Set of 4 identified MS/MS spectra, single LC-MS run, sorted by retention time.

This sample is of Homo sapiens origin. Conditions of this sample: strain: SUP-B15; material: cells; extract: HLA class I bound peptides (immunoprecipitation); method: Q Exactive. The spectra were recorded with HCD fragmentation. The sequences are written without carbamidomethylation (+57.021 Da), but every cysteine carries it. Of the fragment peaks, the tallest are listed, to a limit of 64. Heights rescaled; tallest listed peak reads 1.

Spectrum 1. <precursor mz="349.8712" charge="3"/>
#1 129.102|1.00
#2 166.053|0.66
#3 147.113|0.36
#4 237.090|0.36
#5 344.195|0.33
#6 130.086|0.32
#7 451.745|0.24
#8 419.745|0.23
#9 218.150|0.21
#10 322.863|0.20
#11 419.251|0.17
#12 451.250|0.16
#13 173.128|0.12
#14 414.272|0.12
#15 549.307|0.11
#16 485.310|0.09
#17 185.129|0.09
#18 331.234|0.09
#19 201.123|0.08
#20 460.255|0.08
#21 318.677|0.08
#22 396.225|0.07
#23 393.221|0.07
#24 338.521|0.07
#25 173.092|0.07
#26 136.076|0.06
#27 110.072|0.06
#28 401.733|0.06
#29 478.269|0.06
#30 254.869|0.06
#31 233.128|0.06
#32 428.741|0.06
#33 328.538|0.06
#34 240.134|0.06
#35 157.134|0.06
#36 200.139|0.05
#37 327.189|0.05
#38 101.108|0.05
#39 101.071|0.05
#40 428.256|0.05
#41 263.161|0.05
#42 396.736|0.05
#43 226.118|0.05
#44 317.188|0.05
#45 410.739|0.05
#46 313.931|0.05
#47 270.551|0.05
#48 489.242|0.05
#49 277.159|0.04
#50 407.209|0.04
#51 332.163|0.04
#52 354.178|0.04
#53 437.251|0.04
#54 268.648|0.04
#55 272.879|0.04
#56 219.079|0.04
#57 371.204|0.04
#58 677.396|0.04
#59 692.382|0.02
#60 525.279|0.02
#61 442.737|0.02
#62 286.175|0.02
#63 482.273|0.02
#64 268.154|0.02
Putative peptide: KQNKAM[+15.9949]LAK, probability 99%
Formula: C44H82N14O13S | Precursor mass error: +1.1 ppm | Share of listed intensity explained: 55% | Taxon: Homo sapiens
Matched peaks:
#1 129.102|1.00 <y1-H2O>
#2 166.053|0.66 <unknown>
#3 147.113|0.36 <y1>
#4 237.090|0.36 <unknown>
#5 344.195|0.33 <precursor-NH3³⁺>
#6 130.086|0.32 <y1-NH3>
#7 451.745|0.24 <y8-NH3²⁺>
#8 419.745|0.23 <unknown>
#9 218.150|0.21 <y2>
#10 322.863|0.20 <unknown>
#11 419.251|0.17 <unknown>
#12 451.250|0.16 <b8²⁺>
#13 173.128|0.12 <unknown>
#14 414.272|0.12 <y4-CH4SO>
#15 549.307|0.11 <y5>
#16 485.310|0.09 <y5-CH4SO>
#17 185.129|0.09 <unknown>
#18 331.234|0.09 <y3>
#19 201.123|0.08 <y2-NH3>
#20 460.255|0.08 <y8²⁺>
#21 318.677|0.08 <unknown>
#22 396.225|0.07 <y7²⁺>
#23 393.221|0.07 <unknown>
#24 338.521|0.07 <unknown>
#25 173.092|0.07 <unknown>
#26 136.076|0.06 <unknown>
#27 110.072|0.06 <unknown>
#28 401.733|0.06 <unknown>
#29 478.269|0.06 <y4>
#30 254.869|0.06 <unknown>
#31 233.128|0.06 <unknown>
#32 428.741|0.06 <unknown>
#33 328.538|0.06 <precursor-CH4SO³⁺>
#34 240.134|0.06 <b2-NH3>
#35 157.134|0.06 <unknown>
#36 200.139|0.05 <y2-H2O>
#37 327.189|0.05 <unknown>
#38 101.108|0.05 <a1>
#39 101.071|0.05 <immonium Q>
#40 428.256|0.05 <y8-CH4SO²⁺>
#41 263.161|0.05 <unknown>
#42 396.736|0.05 <unknown>
#43 226.118|0.05 <unknown>
#44 317.188|0.05 <unknown>
#45 410.739|0.05 <unknown>
#46 313.931|0.05 <unknown>
#47 270.551|0.05 <unknown>
#48 489.242|0.05 <unknown>
#49 277.159|0.04 <b5-NH3²⁺>
#50 407.209|0.04 <unknown>
#51 332.163|0.04 <int(AM[+15.9949]L)>
#52 354.178|0.04 <b3-NH3>
#53 437.251|0.04 <unknown>
#54 268.648|0.04 <unknown>
#55 272.879|0.04 <unknown>
#56 219.079|0.04 <unknown>
#57 371.204|0.04 <b3>
#58 677.396|0.04 <y6>
#59 692.382|0.02 <unknown>
#60 525.279|0.02 <unknown>
#61 442.737|0.02 <b8-NH3²⁺>
#62 286.175|0.02 <unknown>
#63 482.273|0.02 <b4-NH3>
#64 268.154|0.02 <unknown>

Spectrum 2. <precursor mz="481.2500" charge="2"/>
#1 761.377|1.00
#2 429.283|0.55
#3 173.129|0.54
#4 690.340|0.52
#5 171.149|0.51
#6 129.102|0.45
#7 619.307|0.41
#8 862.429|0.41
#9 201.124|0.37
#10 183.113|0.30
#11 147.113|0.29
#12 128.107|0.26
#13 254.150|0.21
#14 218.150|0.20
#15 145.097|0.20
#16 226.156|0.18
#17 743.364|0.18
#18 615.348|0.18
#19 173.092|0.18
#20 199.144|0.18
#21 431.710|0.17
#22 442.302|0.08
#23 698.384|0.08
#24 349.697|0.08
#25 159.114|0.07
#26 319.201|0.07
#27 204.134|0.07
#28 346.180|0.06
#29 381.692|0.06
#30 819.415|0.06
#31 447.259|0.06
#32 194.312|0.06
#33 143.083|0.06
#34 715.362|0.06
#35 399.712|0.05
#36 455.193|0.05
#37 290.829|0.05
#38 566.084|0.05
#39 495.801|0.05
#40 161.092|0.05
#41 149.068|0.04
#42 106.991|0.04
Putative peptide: VTAAGDQTAK, probability 90%
Formula: C39H68N12O16 | Precursor mass error: -2.3 ppm | Share of listed intensity explained: 66% | Taxon: Homo sapiens
Matched peaks:
#1 761.377|1.00 <y8>
#2 429.283|0.55 <unknown>
#3 173.129|0.54 <a2>
#4 690.340|0.52 <y7>
#5 171.149|0.51 <unknown>
#6 129.102|0.45 <y1-H2O>
#7 619.307|0.41 <y6>
#8 862.429|0.41 <y9>
#9 201.124|0.37 <b2>
#10 183.113|0.30 <b2-H2O>
#11 147.113|0.29 <y1>
#12 128.107|0.26 <unknown>
#13 254.150|0.21 <b3-H2O>
#14 218.150|0.20 <y2>
#15 145.097|0.20 <int(TA-CO)>
#16 226.156|0.18 <unknown>
#17 743.364|0.18 <y8-H2O>
#18 615.348|0.18 <unknown>
#19 173.092|0.18 <int(TA)>
#20 199.144|0.18 <unknown>
#21 431.710|0.17 <y9²⁺>
#22 442.302|0.08 <unknown>
#23 698.384|0.08 <unknown>
#24 349.697|0.08 <unknown>
#25 159.114|0.07 <unknown>
#26 319.201|0.07 <y3>
#27 204.134|0.07 <unknown>
#28 346.180|0.06 <unknown>
#29 381.692|0.06 <unknown>
#30 819.415|0.06 <unknown>
#31 447.259|0.06 <y4>
#32 194.312|0.06 <unknown>
#33 143.083|0.06 <int(AA)>
#34 715.362|0.06 <unknown>
#35 399.712|0.05 <unknown>
#36 455.193|0.05 <unknown>
#37 290.829|0.05 <unknown>
#38 566.084|0.05 <unknown>
#39 495.801|0.05 <unknown>
#40 161.092|0.05 <unknown>
#41 149.068|0.04 <unknown>
#42 106.991|0.04 <unknown>

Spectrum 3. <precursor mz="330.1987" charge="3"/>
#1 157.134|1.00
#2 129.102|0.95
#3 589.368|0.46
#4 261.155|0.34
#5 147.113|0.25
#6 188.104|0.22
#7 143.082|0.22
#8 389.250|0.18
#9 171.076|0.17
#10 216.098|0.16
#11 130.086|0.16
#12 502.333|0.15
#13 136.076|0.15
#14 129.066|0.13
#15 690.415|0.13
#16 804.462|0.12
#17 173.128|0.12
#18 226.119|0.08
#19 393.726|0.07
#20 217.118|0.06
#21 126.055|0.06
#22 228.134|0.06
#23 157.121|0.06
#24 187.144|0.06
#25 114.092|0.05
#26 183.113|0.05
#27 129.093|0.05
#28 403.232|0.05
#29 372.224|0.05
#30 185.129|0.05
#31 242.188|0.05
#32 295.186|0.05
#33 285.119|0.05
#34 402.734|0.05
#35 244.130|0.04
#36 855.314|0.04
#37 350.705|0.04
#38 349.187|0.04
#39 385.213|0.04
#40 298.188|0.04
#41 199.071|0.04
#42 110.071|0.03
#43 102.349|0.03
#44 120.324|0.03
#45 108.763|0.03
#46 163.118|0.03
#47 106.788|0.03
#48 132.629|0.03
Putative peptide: AINTSIKNK, probability 99%
Formula: C42H77N13O14 | Precursor mass error: +3.0 ppm | Share of listed intensity explained: 72% | Taxon: Homo sapiens
Matched peaks:
#1 157.134|1.00 <a2>
#2 129.102|0.95 <y1-H2O>
#3 589.368|0.46 <y5>
#4 261.155|0.34 <y2>
#5 147.113|0.25 <y1>
#6 188.104|0.22 <int(NT-CO)>
#7 143.082|0.22 <unknown>
#8 389.250|0.18 <y3>
#9 171.076|0.17 <unknown>
#10 216.098|0.16 <int(NT)>
#11 130.086|0.16 <y1-NH3>
#12 502.333|0.15 <y4>
#13 136.076|0.15 <unknown>
#14 129.066|0.13 <unknown>
#15 690.415|0.13 <y6>
#16 804.462|0.12 <y7>
#17 173.128|0.12 <unknown>
#18 226.119|0.08 <unknown>
#19 393.726|0.07 <y7-H2O²⁺>
#20 217.118|0.06 <unknown>
#21 126.055|0.06 <unknown>
#22 228.134|0.06 <int(IN)>
#23 157.121|0.06 <unknown>
#24 187.144|0.06 <unknown>
#25 114.092|0.05 <unknown>
#26 183.113|0.05 <unknown>
#27 129.093|0.05 <unknown>
#28 403.232|0.05 <unknown>
#29 372.224|0.05 <y3-NH3>
#30 185.129|0.05 <b2>
#31 242.188|0.05 <int(IK)>
#32 295.186|0.05 <y5²⁺>
#33 285.119|0.05 <unknown>
#34 402.734|0.05 <y7²⁺>
#35 244.130|0.04 <y2-NH3>
#36 855.314|0.04 <unknown>
#37 350.705|0.04 <unknown>
#38 349.187|0.04 <unknown>
#39 385.213|0.04 <unknown>
#40 298.188|0.04 <unknown>
#41 199.071|0.04 <unknown>
#42 110.071|0.03 <unknown>
#43 102.349|0.03 <unknown>
#44 120.324|0.03 <unknown>
#45 108.763|0.03 <unknown>
#46 163.118|0.03 <unknown>
#47 106.788|0.03 <unknown>
#48 132.629|0.03 <unknown>

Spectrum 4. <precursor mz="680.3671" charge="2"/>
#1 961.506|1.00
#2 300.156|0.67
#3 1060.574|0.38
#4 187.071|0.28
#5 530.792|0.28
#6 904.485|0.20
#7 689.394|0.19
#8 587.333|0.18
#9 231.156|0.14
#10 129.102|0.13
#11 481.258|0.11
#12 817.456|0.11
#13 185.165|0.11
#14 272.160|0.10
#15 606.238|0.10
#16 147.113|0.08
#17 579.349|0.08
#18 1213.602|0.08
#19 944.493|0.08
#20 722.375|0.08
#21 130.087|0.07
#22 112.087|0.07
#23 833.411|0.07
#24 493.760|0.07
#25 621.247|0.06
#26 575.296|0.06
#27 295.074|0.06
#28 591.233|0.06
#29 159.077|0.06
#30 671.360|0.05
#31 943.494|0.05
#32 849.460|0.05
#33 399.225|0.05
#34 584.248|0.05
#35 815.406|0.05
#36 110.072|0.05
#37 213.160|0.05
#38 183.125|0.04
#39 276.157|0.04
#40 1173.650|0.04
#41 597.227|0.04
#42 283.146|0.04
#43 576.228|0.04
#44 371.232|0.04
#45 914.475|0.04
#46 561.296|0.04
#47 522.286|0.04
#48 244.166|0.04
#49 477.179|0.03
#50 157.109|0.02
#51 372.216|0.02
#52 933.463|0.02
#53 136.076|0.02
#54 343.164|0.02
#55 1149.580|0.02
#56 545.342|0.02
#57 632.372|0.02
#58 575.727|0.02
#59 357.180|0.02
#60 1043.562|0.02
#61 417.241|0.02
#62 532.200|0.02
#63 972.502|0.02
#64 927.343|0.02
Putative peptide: GEIVGSQGSRLEK, probability 99%
Formula: C56H98N18O21 | Precursor mass error: +3.1 ppm | Share of listed intensity explained: 72% | Taxon: Homo sapiens
Matched peaks:
#1 961.506|1.00 <y9>
#2 300.156|0.67 <b3>
#3 1060.574|0.38 <y10>
#4 187.071|0.28 <b2>
#5 530.792|0.28 <y10²⁺>
#6 904.485|0.20 <y8>
#7 689.394|0.19 <y6>
#8 587.333|0.18 <y11²⁺>
#9 231.156|0.14 <unknown>
#10 129.102|0.13 <y1-H2O>
#11 481.258|0.11 <y9²⁺>
#12 817.456|0.11 <y7>
#13 185.165|0.11 <int(IV-CO)>
#14 272.160|0.10 <a3>
#15 606.238|0.10 <unknown>
#16 147.113|0.08 <y1>
#17 579.349|0.08 <unknown>
#18 1213.602|0.08 <unknown>
#19 944.493|0.08 <unknown>
#20 722.375|0.08 <unknown>
#21 130.087|0.07 <y1-NH3>
#22 112.087|0.07 <immonium R-NH3>
#23 833.411|0.07 <unknown>
#24 493.760|0.07 <unknown>
#25 621.247|0.06 <unknown>
#26 575.296|0.06 <unknown>
#27 295.074|0.06 <unknown>
#28 591.233|0.06 <unknown>
#29 159.077|0.06 <a2>
#30 671.360|0.05 <precursor-H2O²⁺>
#31 943.494|0.05 <y9-H2O>
#32 849.460|0.05 <unknown>
#33 399.225|0.05 <b4>
#34 584.248|0.05 <unknown>
#35 815.406|0.05 <unknown>
#36 110.072|0.05 <unknown>
#37 213.160|0.05 <int(IV)>
#38 183.125|0.04 <unknown>
#39 276.157|0.04 <y2>
#40 1173.650|0.04 <y11>
#41 597.227|0.04 <unknown>
#42 283.146|0.04 <unknown>
#43 576.228|0.04 <unknown>
#44 371.232|0.04 <y3-H2O>
#45 914.475|0.04 <unknown>
#46 561.296|0.04 <unknown>
#47 522.286|0.04 <unknown>
#48 244.166|0.04 <unknown>
#49 477.179|0.03 <unknown>
#50 157.109|0.02 <unknown>
#51 372.216|0.02 <y3-NH3>
#52 933.463|0.02 <unknown>
#53 136.076|0.02 <unknown>
#54 343.164|0.02 <unknown>
#55 1149.580|0.02 <unknown>
#56 545.342|0.02 <y4>
#57 632.372|0.02 <y5>
#58 575.727|0.02 <unknown>
#59 357.180|0.02 <unknown>
#60 1043.562|0.02 <unknown>
#61 417.241|0.02 <unknown>
#62 532.200|0.02 <unknown>
#63 972.502|0.02 <unknown>
#64 927.343|0.02 <unknown>